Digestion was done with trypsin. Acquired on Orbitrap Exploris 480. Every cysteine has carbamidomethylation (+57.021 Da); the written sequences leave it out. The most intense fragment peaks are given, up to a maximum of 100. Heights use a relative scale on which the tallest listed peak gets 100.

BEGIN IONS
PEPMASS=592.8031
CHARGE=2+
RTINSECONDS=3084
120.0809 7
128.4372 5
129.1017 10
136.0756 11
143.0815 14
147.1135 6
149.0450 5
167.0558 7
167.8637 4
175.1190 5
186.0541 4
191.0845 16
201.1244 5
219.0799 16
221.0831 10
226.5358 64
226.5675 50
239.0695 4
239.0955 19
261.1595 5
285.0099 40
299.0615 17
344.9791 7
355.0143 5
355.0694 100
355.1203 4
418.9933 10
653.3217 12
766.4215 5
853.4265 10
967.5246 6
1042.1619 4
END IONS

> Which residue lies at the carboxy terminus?
That is lysine (K).

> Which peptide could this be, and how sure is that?
SMLSLSAAYNK
Conf.: 0.99

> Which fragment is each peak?
129.1017 y1-H2O; 136.0756 imm Y; 147.1135 y1; 191.0845 a2; 219.0799 b2; 261.1595 y2; 653.3217 y6; 766.4215 y7; 853.4265 y8

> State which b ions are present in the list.
b2.

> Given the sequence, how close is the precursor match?
The m/z should be 592.8026 in theory, so the error is +0.8 ppm.

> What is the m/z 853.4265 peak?
The peak at m/z 853.4265 is y8: the last 8 residues (SLSAAYNK), charge 1+.